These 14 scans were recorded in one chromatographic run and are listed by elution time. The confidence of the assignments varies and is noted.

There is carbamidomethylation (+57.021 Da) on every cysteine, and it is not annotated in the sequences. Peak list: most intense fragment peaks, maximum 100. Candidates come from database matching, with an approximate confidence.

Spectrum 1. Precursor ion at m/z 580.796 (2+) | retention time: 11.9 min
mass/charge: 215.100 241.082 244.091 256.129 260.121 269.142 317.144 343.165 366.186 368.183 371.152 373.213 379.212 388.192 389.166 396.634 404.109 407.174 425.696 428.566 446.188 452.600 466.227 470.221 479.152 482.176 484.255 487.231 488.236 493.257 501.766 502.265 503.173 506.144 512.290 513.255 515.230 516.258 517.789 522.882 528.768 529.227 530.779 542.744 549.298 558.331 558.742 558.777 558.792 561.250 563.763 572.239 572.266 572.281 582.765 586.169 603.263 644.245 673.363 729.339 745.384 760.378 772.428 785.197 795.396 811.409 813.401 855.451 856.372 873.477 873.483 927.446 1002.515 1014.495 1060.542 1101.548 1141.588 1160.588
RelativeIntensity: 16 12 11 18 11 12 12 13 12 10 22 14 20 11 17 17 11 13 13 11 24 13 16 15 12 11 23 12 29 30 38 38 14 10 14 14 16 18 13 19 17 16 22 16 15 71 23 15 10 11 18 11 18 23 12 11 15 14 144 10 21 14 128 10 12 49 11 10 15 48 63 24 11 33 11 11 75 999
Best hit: TGETVN(deam)RPASK
Match confidence: 0.99
Not ruled out: none found
Modified residues: deamidation on N6; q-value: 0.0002; Order taken from the database: T1-G2, R7-A9
Labelled peaks: 256.13 (int(PAS)) | 260.12 (a3) | 371.15 (b4-H2O) | 389.17 (b4) | 470.22 (b5-H2O) | 488.24 (b5) | 493.26 (y9-NH3^2) | 501.77 (y9^2) | 502.27 (y9^2 isotope) | 558.33 (y5) | 572.28 (precursor-NH3^2) | 603.26 (b6) | 673.36 (y6) | 772.43 (y7) | 873.48 (y8) | 927.45 (b9) | 1002.52 (y9) | 1014.50 (b10) | 1160.59 (precursor)

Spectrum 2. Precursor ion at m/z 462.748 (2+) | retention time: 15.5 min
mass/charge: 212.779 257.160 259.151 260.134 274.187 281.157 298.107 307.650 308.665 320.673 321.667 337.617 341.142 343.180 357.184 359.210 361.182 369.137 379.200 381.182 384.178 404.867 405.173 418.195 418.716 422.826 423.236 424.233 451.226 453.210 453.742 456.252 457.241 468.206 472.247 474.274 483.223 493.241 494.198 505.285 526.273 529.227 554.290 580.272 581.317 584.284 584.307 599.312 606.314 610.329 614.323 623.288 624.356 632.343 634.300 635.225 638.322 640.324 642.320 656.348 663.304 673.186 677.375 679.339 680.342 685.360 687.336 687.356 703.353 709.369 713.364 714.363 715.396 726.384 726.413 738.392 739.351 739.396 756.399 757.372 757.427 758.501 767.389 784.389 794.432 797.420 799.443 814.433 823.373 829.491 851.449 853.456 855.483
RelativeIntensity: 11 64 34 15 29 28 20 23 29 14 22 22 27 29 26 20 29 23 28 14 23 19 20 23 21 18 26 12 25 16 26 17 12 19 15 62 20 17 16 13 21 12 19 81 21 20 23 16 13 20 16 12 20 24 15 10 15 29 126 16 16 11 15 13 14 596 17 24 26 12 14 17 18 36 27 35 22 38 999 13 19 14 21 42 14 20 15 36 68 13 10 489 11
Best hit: APAAS(-h2o)AEAVR
Match confidence: 0.80
Not ruled out: none found
Labelled peaks: 257.16 (y2-NH3) | 274.19 (y2) | 341.14 (int(AS(-h2o)AE)) | 343.18 (y7^2) | 418.72 (y9-NH3^2) | 423.24 (a6) | 451.23 (b6) | 453.74 (precursor-H2O^2) | 456.25 (y4-H2O) | 457.24 (y4-NH3) | 580.27 (b7) | 614.32 (y6) | 685.36 (y7) | 738.39 (y8-H2O) | 756.40 (y8) | 853.46 (y9)

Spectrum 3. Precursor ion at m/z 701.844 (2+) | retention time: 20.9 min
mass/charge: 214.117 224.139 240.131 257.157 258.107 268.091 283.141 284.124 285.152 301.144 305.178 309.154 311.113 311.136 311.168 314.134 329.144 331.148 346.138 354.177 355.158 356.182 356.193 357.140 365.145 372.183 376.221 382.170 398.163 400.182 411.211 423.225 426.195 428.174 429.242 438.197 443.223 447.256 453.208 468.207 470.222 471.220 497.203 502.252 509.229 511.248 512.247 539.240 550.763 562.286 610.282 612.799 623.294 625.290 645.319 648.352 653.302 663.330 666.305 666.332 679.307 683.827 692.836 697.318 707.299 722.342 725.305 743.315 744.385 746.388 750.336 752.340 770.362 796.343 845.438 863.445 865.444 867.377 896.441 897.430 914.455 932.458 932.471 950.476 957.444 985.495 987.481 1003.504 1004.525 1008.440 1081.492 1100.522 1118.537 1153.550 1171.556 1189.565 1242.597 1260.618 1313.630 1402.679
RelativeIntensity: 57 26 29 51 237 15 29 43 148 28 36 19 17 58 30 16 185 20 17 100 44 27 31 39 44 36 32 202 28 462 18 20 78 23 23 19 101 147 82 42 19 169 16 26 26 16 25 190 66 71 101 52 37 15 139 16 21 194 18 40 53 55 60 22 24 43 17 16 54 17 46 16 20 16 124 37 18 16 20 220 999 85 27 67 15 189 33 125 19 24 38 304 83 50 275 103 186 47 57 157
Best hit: unknown

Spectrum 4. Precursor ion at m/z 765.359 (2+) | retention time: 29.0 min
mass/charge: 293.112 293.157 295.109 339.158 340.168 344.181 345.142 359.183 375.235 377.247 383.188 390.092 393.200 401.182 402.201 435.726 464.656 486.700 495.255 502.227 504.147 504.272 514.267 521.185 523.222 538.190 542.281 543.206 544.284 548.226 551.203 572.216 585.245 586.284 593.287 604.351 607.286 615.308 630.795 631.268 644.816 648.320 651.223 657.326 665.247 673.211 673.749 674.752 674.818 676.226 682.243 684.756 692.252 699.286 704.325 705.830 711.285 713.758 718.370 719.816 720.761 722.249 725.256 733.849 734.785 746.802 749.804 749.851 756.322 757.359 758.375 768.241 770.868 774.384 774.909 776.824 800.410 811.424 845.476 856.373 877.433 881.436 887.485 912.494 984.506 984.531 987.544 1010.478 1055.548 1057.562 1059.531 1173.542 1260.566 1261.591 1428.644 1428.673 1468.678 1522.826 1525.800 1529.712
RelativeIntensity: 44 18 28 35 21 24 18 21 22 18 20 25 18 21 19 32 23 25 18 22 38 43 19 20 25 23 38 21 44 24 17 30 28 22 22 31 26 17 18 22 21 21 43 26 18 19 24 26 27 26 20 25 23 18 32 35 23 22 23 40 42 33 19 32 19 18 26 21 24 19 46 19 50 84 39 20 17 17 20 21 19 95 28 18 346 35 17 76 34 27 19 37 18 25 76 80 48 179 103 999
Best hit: TPASYEYN(deam)VEVTR
Match confidence: 0.85
Not ruled out: none found
Modified residues: deamidation on N8; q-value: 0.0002; Order taken from the database: P2-A3, N8-V9, V11-R13
Labelled peaks: 375.24 (y3) | 502.23 (b5-H2O) | 504.27 (y4) | 630.80 (y10^2) | 631.27 (b6-H2O) | 705.83 (y12-H2O^2) | 718.37 (y6) | 881.44 (y7) | 1010.48 (y8) | 1173.54 (y9) | 1260.57 (y10) | 1428.67 (y12) | 1529.71 (precursor)

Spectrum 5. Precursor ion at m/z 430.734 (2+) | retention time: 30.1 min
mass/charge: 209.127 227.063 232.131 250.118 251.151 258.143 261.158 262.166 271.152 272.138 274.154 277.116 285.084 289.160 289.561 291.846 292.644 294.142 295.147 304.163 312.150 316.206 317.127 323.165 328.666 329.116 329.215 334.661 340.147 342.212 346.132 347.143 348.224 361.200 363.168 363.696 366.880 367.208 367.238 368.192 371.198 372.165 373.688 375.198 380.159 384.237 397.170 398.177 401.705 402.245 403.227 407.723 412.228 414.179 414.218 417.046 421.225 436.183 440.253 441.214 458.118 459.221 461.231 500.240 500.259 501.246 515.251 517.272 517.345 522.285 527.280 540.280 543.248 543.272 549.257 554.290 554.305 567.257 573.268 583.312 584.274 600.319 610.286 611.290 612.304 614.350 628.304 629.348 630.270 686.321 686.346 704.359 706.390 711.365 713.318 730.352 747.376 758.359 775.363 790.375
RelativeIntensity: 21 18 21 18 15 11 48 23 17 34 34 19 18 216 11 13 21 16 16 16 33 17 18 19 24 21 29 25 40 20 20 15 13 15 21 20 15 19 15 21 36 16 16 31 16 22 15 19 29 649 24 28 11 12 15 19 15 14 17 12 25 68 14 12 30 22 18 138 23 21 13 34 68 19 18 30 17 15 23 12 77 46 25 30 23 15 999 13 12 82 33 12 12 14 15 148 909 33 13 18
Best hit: LFT(-h2o)DIGGR
Match confidence: 0.90
Not ruled out: none found
Modified residues: dehydration on T3; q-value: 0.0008; Order taken from the database: none
Labelled peaks: 261.16 (b2) | 271.15 (y3-H2O) | 272.14 (y3-NH3) | 289.16 (y3) | 316.21 (a3) | 384.24 (y4-H2O) | 402.25 (y4) | 441.21 (b4-H2O) | 459.22 (b4) | 500.24 (y5-NH3) | 517.27 (y5) | 686.35 (b7) | 730.35 (y7-NH3) | 747.38 (y7)

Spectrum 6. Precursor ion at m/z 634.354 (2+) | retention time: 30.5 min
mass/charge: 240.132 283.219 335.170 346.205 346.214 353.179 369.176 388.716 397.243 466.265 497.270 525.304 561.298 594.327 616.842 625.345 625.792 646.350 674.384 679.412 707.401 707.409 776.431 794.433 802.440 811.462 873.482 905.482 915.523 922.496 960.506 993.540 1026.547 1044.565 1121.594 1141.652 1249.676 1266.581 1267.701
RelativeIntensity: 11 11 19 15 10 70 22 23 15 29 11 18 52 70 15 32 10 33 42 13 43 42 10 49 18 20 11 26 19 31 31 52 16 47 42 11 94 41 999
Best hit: QIE(-h2o)LQLSQAQK
Match confidence: 0.50
Not ruled out: none found
Labelled peaks: 335.17 (b3-H2O) | 346.21 (y3) | 353.18 (b3) | 466.27 (b4) | 561.30 (y5) | 594.33 (b5) | 625.35 (precursor-H2O^2) | 674.38 (y6) | 679.41 (a6) | 707.41 (b6) | 776.43 (b7-H2O) | 794.43 (b7) | 802.44 (y7) | 905.48 (b8-NH3) | 915.52 (y8) | 922.50 (b8) | 993.54 (b9) | 1026.55 (y9) | 1121.59 (b10) | 1267.70 (precursor)

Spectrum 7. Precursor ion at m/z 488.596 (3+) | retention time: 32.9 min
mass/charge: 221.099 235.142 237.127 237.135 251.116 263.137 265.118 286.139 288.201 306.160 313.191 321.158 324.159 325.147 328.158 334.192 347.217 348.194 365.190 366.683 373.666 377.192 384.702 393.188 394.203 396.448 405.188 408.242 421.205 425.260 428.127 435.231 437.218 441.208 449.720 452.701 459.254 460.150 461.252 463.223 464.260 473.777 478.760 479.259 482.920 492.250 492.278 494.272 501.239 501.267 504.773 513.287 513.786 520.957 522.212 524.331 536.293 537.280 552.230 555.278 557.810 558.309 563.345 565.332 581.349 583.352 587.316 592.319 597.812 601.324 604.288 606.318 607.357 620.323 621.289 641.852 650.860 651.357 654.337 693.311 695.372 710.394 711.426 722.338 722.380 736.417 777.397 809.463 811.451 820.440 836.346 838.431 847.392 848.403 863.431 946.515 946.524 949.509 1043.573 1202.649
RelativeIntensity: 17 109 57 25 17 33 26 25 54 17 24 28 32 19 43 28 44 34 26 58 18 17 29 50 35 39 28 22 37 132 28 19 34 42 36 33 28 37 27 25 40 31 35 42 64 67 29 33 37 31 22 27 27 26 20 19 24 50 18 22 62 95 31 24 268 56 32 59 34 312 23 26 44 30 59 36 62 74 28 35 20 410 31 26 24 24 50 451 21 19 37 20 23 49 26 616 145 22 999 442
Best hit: YVSAPHVEGVHLR
Match confidence: 0.99
Not ruled out: none found
Modified residues: none; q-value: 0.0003; Order taken from the database: L12-R13
Labelled peaks: 235.14 (a2) | 237.14 (int(HV)) | 263.14 (b2) | 286.14 (int(VEG)) | 288.20 (y2) | 328.16 (b6^2) | 393.19 (int(SAPH)) | 408.24 (y3-NH3) | 421.21 (b4) | 425.26 (y3) | 482.92 (precursor-NH3^3) | 513.29 (y9-H2O^2) | 513.79 (y9-NH3^2) | 524.33 (y4) | 557.81 (y10^2) | 581.35 (y5) | 592.32 (y11-H2O^2) | 601.32 (y11^2) | 641.85 (y12-H2O^2) | 650.86 (y12^2) | 651.36 (y12^2 isotope) | 710.39 (y6) | 809.46 (y7) | 946.52 (y8) | 1043.57 (y9)

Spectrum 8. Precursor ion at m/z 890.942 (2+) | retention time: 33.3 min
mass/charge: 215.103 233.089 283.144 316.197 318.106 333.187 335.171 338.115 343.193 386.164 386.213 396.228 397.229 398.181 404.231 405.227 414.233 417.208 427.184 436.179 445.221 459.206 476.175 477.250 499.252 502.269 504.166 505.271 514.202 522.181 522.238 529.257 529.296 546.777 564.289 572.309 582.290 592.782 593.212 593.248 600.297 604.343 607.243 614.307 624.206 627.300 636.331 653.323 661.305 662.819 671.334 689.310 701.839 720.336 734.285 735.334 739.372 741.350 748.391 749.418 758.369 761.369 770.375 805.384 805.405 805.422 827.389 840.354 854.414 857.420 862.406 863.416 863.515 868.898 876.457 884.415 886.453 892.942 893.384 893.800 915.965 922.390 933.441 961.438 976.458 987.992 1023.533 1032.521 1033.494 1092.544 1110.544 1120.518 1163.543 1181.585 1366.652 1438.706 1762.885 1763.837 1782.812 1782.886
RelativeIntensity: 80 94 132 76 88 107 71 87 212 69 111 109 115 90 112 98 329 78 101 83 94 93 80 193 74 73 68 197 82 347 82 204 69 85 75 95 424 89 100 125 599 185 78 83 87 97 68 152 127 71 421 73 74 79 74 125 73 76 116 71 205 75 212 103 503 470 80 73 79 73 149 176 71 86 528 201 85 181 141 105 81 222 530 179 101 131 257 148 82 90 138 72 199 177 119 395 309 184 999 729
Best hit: GALTAN(deam)AASFAGSGVTASAR
Match confidence: 0.99
Not ruled out: none found
Modified residues: deamidation on N6; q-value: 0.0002; Order taken from the database: G1-L3, S18-R20
Labelled peaks: 333.19 (y3) | 343.19 (b4) | 386.21 (y4-H2O) | 396.23 (b5-H2O) | 404.23 (y4) | 414.23 (b5) | 505.27 (y5) | 529.26 (b6) | 546.78 (y12-H2O^2) | 582.29 (b7-H2O) | 600.30 (b7) | 604.34 (y6) | 653.32 (b8-H2O) | 671.33 (b8) | 741.35 (b9-NH3) | 748.39 (y8) | 758.37 (b9) | 761.37 (y17-H2O^2) | 770.38 (y17^2) | 805.42 (y9) | 876.46 (y10) | 976.46 (b11) | 1023.53 (y11) | 1033.49 (b12) | 1092.54 (y12-H2O) | 1110.54 (y12) | 1120.52 (b13) | 1181.59 (y13) | 1438.71 (y16)

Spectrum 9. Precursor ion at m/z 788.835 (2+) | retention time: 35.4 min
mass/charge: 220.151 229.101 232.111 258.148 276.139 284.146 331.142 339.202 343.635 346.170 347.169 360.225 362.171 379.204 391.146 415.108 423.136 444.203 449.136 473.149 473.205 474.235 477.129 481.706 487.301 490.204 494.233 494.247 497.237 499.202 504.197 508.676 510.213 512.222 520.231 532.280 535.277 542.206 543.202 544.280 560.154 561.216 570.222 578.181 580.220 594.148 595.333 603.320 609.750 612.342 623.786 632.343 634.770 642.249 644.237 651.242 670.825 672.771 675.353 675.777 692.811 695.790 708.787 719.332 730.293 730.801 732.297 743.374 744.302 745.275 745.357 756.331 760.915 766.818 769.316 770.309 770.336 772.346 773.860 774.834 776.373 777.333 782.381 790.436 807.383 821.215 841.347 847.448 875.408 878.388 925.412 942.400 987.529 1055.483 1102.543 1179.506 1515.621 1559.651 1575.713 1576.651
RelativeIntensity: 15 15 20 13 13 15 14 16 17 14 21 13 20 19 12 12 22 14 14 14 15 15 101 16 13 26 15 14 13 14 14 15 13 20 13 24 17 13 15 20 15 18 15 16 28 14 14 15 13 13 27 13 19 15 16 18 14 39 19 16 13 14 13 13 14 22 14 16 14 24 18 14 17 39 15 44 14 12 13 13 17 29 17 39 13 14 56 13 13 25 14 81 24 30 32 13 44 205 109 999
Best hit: VFDCLTAEM(ox)N(deam)GFR
Match confidence: 0.65
Not ruled out: none found
Labelled peaks: 362.17 (b3) | 379.20 (y3) | 494.23 (y4) | 504.20 (b4-H2O) | 730.29 (y12-H2O^2) | 730.80 (y12-NH3^2) | 770.31 (y6) | 807.38 (b7) | 841.35 (y7) | 942.40 (y8) | 1055.48 (y9)

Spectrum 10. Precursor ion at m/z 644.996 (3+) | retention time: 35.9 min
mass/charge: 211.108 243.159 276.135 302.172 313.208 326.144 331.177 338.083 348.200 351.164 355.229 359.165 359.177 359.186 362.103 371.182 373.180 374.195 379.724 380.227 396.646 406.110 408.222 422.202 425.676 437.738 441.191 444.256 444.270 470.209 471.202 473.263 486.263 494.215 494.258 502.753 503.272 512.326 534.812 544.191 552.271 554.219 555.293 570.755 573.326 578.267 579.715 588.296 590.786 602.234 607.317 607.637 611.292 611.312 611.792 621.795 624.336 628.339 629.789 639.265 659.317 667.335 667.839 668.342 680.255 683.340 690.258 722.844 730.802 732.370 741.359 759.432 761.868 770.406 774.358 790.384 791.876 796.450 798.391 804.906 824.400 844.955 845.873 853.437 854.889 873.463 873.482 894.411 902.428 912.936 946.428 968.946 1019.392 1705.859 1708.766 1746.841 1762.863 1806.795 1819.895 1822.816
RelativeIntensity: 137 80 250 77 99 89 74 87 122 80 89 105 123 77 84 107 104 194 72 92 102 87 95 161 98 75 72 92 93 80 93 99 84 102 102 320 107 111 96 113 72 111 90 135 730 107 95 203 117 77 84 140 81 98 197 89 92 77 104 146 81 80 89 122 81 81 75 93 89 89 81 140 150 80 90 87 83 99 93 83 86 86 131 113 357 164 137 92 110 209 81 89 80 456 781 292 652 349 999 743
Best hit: IGGPFQLTDMN(deam)GKPVTEK
Match confidence: 0.85
Not ruled out: none found
Modified residues: deamidation on N11; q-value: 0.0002; Order taken from the database: F5-Q6, L7-D9, G12-K13, P14-K18
Labelled peaks: 359.19 (y3-H2O) | 362.10 (int(DMN(deam))) | 379.72 (y7^2) | 502.75 (y9^2) | 573.33 (y5) | 588.30 (y16^3) | 667.34 (y12^2) | 667.84 (y12^2 isotope) | 668.34 (y12^2 2nd isotope) | 722.84 (y13-NH3^2) | 796.45 (b8-H2O) | 804.91 (y14^2) | 853.44 (y15^2) | 873.46 (y8) | 1705.86 (y15) | 1762.86 (y16) | 1819.90 (y17)

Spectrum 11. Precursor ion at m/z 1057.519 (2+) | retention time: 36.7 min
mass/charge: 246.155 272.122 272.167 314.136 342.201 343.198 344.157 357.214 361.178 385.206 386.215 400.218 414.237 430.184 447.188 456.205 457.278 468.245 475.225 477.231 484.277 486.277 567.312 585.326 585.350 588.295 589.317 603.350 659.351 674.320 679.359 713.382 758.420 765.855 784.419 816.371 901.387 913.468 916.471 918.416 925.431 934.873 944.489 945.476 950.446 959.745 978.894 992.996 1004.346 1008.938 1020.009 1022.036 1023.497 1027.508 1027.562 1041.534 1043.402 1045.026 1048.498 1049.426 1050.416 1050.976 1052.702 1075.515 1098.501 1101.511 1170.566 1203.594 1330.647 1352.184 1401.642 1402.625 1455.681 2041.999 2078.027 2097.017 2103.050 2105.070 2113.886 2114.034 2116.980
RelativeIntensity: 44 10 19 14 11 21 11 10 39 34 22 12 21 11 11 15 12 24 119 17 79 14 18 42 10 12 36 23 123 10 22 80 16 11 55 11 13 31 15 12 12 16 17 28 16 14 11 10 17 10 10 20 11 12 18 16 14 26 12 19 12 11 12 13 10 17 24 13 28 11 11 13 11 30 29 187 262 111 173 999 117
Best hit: LEAAVTQAEQQ(deam)GEVALNDAR
Match confidence: 0.85
Not ruled out: LEAAVTQAEQ(deam)QGEVALNDAR, probability 0.15
Localization is not certain.
Modified residues: deamidation on Q11; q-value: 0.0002; Order taken from the database: L1-A4, G12-E13, A15-L16, A19-R20
Labelled peaks (first sequence): 246.16 (y2) | 272.12 (int(EAA)) | 343.20 (int(AAVT)) | 344.16 (y3-NH3) | 357.21 (a4) | 361.18 (y3) | 385.21 (b4) | 400.22 (int(AVTQ)) | 475.23 (y4) | 484.28 (b5) | 567.31 (b6-H2O) | 585.33 (b6) | 659.35 (y6) | 713.38 (b7) | 758.42 (y7) | 784.42 (b8) | 913.47 (b9) | 944.49 (y9) | 1023.50 (b10-H2O) | 1041.53 (b10) | 1048.50 (precursor-H2O^2) | 1170.57 (b11) | 1330.65 (y12) | 1401.64 (y13) | 1455.68 (b14) | 2114.03 (precursor)

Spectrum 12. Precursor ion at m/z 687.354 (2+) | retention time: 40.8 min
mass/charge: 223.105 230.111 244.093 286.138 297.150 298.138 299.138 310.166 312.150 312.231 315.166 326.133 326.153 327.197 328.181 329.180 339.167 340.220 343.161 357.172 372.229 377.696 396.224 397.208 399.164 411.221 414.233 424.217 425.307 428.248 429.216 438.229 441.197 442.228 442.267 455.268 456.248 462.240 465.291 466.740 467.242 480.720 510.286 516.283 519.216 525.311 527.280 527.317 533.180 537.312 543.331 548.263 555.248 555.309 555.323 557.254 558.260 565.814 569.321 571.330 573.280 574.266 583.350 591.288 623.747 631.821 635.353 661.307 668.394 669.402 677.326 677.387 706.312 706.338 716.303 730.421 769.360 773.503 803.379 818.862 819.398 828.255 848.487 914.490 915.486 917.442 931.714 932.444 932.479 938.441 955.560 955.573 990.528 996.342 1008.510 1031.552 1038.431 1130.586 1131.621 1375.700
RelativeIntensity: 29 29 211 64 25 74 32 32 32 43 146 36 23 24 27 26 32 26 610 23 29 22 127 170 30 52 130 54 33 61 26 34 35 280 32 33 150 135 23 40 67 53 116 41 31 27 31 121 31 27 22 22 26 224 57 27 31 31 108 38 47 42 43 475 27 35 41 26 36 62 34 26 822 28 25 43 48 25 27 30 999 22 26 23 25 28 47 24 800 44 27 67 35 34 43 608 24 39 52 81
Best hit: GGEVVLIDEFT(-h2o)GR
Match confidence: 0.85
Not ruled out: none found
Modified residues: dehydration on T11; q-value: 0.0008; Order taken from the database: G1-E3, F10-R13
Labelled peaks: 244.09 (b3) | 286.14 (int(GEV)) | 315.17 (a4) | 343.16 (b4) | 414.23 (a5) | 424.22 (b5-H2O) | 442.23 (b5) | 462.24 (y4) | 466.74 (y8^2) | 516.28 (y9^2) | 527.32 (a6) | 555.31 (b6) | 565.81 (y10^2) | 573.28 (y5-H2O) | 574.27 (y5-NH3) | 591.29 (y5) | 668.39 (b7) | 706.31 (y6) | 819.40 (y7) | 932.48 (y8) | 1031.55 (y9)

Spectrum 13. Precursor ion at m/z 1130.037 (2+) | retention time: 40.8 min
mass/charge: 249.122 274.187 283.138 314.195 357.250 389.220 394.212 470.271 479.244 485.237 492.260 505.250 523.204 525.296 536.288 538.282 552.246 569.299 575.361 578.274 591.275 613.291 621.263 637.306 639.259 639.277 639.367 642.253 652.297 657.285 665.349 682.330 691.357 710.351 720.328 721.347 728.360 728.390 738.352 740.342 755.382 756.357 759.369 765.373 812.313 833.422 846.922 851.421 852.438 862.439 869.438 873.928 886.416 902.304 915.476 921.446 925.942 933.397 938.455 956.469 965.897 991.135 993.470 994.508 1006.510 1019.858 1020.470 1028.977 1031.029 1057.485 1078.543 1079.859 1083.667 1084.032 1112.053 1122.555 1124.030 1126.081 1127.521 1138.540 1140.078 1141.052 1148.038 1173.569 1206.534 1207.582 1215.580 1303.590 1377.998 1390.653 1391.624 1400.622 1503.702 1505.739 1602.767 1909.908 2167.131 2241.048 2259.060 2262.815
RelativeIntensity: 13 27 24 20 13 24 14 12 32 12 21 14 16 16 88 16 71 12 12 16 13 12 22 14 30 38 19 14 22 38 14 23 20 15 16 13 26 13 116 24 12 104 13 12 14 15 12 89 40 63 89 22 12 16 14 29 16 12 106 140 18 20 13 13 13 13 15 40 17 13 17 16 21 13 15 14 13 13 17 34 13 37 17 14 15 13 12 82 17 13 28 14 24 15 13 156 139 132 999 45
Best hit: TTFYGSVLSPNN(deam)DPTGAFDVR
Match confidence: 0.50
Not ruled out: TTFYGSVLSPN(deam)NDPTGAFDVR, probability 0.45
Localization is not certain.
Labelled peaks (first sequence): 274.19 (y2) | 536.29 (y4) | 552.25 (b5-H2O) | 639.28 (b6-H2O) | 652.30 (y12^2) | 657.29 (b6) | 728.36 (a7) | 738.35 (b7-H2O) | 756.36 (b7) | 851.42 (b8-H2O) | 862.44 (y8) | 869.44 (b8) | 938.46 (b9-H2O) | 956.47 (b9) | 1020.47 (y19-NH3^2) | 1028.98 (y19^2) | 1206.53 (y11) | 1303.59 (y12) | 1503.70 (y14) | 1602.77 (y15) | 1909.91 (y18) | 2259.06 (precursor)

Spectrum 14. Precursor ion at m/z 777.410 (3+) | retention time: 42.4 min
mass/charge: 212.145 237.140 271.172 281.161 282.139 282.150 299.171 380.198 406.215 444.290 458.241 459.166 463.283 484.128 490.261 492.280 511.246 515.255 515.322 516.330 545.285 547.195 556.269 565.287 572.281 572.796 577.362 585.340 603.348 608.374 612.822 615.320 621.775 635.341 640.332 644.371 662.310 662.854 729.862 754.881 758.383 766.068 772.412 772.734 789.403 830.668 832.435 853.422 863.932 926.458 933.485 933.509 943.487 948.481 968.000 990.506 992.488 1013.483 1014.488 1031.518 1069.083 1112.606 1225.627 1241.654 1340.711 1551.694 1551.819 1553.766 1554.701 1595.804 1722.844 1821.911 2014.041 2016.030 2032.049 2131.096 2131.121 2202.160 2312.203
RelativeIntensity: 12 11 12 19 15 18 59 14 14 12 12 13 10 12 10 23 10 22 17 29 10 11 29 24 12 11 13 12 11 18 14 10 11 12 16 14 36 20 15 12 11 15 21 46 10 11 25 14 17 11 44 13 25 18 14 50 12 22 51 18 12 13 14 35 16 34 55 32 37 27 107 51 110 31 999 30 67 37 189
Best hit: QAVPLVQSDAPLVGTGMEAVVAR with a sodium ion in place of a proton (+21.982 Da); the site is not settled
Match confidence: 0.90
Not ruled out: none found
Labelled peaks: 271.17 (a3) | 281.16 (b3-H2O) | 282.15 (b3-NH3) | 299.17 (b3) | 444.29 (y4) | 458.24 (y9-H2O^2) | 492.28 (b5-NH3) | 515.32 (y5) | 545.29 (y11^2) | 608.37 (b6) | 644.37 (y6) | 662.31 (int(PLVQSD(na))) | 758.38 (y7-NH3) | 832.44 (y8) | 853.42 (y17-NH3^2) | 933.49 (y9) | 968.00 (y19^2) | 990.51 (y10) | 1013.48 (b10-H2O) | 1014.49 (b10-NH3) | 1031.52 (b10) | 1241.65 (b12) | 1340.71 (b13) | 1722.84 (y17) | 1821.91 (y18) | 2014.04 (y20-H2O) | 2032.05 (y20) | 2131.12 (y21) | 2202.16 (y22)

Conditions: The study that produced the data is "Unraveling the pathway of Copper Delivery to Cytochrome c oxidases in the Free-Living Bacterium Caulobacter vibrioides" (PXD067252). Sample organism: Caulobacter vibrioides NA1000. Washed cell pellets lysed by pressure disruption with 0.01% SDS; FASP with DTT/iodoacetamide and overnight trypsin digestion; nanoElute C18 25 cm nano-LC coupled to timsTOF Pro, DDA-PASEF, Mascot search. Sample details: strain: NA1000; material: whole cells. enzyme=trypsin. The spectra were recorded on timsTOF Pro.